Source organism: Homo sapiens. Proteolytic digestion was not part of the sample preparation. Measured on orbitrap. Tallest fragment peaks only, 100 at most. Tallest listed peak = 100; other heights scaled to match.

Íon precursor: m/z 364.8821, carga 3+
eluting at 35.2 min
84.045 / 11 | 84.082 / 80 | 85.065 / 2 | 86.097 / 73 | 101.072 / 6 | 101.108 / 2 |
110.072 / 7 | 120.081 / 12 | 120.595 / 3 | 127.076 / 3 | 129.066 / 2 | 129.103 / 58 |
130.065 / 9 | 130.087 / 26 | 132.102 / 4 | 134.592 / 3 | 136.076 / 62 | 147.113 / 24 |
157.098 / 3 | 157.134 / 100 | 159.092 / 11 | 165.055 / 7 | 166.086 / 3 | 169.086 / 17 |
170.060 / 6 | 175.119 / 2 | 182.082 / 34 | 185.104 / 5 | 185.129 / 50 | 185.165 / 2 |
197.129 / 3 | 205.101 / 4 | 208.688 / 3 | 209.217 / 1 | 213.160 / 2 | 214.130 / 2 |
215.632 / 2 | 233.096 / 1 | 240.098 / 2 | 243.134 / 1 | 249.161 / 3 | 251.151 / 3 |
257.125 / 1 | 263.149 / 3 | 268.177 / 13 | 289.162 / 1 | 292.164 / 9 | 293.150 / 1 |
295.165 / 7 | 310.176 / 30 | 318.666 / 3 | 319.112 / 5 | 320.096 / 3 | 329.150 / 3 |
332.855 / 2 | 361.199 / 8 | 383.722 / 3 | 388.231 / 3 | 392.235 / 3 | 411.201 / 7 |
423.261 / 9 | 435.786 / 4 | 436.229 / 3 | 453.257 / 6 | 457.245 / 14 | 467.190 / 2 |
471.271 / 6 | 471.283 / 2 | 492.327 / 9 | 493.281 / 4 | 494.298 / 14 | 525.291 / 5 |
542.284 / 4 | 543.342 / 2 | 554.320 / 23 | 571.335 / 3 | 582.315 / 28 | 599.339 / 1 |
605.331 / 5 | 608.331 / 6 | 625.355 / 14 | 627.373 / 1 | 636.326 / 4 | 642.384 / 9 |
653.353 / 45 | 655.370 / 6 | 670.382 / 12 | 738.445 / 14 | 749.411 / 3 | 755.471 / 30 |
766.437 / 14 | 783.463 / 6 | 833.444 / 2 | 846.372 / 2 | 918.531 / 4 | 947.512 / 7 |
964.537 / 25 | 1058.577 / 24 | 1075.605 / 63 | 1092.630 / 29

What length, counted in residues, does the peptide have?
Its length is 8 residues.

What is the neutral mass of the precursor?
Neutral mass = 3 × (m/z − 1.00728) = 1091.624 Da.

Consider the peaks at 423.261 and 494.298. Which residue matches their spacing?
Peak-to-peak difference 71.037; matches alanine (A), residue mass 71.037.

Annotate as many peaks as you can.
y1: 147.11
y2: 310.18
y3: 423.26
y4: 494.30
y7: 964.54
b3: 471.28
b4: 599.34
b5: 670.38
b6: 783.46
b6++: 392.24
y1-H2O: 129.10
y1-NH3: 130.09
y2-H2O: 292.16
y2-NH3: 293.15
y5-NH3: 605.33
y7-NH3: 947.51
b2-NH3: 268.18
b2-NH3++: 134.59
b4-NH3: 582.32
b5-NH3: 653.35
b6-NH3: 766.44
b6-NH3++: 383.72
a1: 101.11
a5: 642.38
a6: 755.47
parent: 1092.63
RWQA internal: 542.28
imm. Q-NH3: 84.05
imm. K-NH3: 84.08
imm. L/I: 86.10
imm. Q: 101.07
imm. Y: 136.08
imm. W: 159.09

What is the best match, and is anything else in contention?
KRWQAIYK (99%)

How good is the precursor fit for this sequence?
By calculation the m/z is 364.8819, which means an error of +0.4 ppm.

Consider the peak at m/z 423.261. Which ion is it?
Identity of m/z 423.261: y3 - the last 3 residues (IYK), charge 1+.

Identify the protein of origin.
Calpain small subunit 1 (CAPNS1, P04632), residues 172 to 179.

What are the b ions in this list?
b3, b4, b5 and b6.